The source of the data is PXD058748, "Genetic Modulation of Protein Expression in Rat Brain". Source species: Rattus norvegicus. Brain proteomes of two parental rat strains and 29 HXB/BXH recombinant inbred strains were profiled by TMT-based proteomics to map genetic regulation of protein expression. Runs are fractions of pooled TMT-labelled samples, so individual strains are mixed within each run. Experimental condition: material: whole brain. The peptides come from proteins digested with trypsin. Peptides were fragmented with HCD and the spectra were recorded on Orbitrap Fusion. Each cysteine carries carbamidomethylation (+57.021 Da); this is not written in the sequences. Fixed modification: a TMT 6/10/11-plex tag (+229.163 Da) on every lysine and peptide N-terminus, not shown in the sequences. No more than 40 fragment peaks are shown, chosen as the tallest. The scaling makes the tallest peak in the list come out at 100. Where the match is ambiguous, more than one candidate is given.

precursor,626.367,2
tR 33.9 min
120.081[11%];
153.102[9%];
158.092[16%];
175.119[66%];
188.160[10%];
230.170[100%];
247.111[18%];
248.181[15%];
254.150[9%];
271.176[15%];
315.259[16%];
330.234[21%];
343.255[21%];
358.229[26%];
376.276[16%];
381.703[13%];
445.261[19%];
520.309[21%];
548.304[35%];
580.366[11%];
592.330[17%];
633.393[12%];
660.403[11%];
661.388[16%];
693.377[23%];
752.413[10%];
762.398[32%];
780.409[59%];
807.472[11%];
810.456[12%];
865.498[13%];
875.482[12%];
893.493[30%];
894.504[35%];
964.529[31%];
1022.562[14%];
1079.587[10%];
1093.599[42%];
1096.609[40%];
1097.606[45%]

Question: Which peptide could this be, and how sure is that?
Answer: QSFTSLALR
How sure: 0.99

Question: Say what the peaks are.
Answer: 175.12 y(1); 660.40 y(6); 807.47 y(7); 894.50 y(8); 358.23 b(1); 445.26 b(2); 592.33 b(3); 693.38 b(4); 780.41 b(5); 893.49 b(6); 964.53 b(7); 158.09 y(1)-NH3; 271.18 y(2)-NH3; 762.40 b(5)-H2O; 875.48 b(6)-H2O; 330.23 a(1); 752.41 a(5); 865.50 a(6); 120.08 imm. F; 230.17 whole tag

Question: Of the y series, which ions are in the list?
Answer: y1, y6, y7 and y8.

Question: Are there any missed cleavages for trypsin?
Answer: No missed cleavages.